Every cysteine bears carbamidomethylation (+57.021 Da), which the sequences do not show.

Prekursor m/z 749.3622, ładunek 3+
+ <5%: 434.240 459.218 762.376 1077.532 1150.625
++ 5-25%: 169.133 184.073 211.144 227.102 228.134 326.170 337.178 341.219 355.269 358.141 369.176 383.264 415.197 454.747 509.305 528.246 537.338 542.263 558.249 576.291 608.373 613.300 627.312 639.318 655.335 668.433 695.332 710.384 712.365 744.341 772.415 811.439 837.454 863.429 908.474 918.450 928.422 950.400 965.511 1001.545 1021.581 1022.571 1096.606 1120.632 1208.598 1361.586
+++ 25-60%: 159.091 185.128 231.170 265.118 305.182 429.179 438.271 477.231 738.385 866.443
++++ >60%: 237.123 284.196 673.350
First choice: TYFPETWIWDLVPVGDTGK with a sodium ion in place of a proton (+21.982 Da); the site is not settled (about even)
Precursor neutral mass: 2245.065 Da
Marked peaks: 159.091 [Imm-W]; 237.123 [a(2)]; 265.118 [b(2)]; 305.182 [y(3)]; 337.178 [y(7)²⁺]; 369.176 [int(PVGD)]; 459.218 [y(5)-H2O]; 477.231 [y(5)]; 576.291 [y(6)]; 627.312 [int(PETWI)]; 655.335 [y(7)-H2O]; 673.350 [y(7)]; 772.415 [y(8)]; 1208.598 [y(11)]; 1361.586 [b(10)]

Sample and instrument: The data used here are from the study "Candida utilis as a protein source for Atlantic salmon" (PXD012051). Species: Salmo salar. Experimental condition: material: blood plasma. Digestion of the proteins employed trypsin. Acquisition was done on Q Exactive.